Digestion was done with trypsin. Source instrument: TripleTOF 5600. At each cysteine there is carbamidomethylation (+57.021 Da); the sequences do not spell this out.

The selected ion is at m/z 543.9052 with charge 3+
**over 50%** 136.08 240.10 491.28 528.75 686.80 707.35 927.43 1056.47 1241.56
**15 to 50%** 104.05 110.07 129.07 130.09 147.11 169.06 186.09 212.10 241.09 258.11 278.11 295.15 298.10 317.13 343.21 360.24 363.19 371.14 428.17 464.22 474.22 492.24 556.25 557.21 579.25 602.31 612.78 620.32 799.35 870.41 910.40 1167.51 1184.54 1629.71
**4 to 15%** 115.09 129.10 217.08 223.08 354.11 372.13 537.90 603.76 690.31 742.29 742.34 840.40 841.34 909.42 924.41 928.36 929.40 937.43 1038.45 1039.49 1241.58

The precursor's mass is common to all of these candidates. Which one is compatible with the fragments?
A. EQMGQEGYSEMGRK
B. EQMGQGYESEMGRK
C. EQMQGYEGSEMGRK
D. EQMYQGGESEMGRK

A, that is, EQMGQEGYSEMGRK. b and y ions matched in the spectrum: 15 for A, 12 for B, 11 for C and 9 for D.

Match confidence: 0.99
Ions assigned: y1 at 147.11, y3 at 360.24, y4 at 491.28, y5 at 620.32, y6 at 707.35, y7 at 870.41, y8 at 927.43, y8++ at 464.22, y9 at 1056.47, y9++ at 528.75, y10 at 1184.54, y11 at 1241.56, y12++ at 686.80, b2 at 258.11, b13++ at 742.29, y1-H2O at 129.10, y1-NH3 at 130.09, y3-NH3 at 343.21, y5-H2O at 602.31, y8-H2O at 909.42, y8-NH3 at 910.40, y10-NH3 at 1167.51, y11-NH3++ at 612.78, b2-H2O at 240.10, b2-NH3 at 241.09, b3-H2O at 371.14, b3-NH3 at 372.13, b5-NH3 at 557.21, p-H2O+++ at 537.90, p at 1629.71, internal GQ at 186.09, internal QMG at 317.13, imm M at 104.05, imm Y at 136.08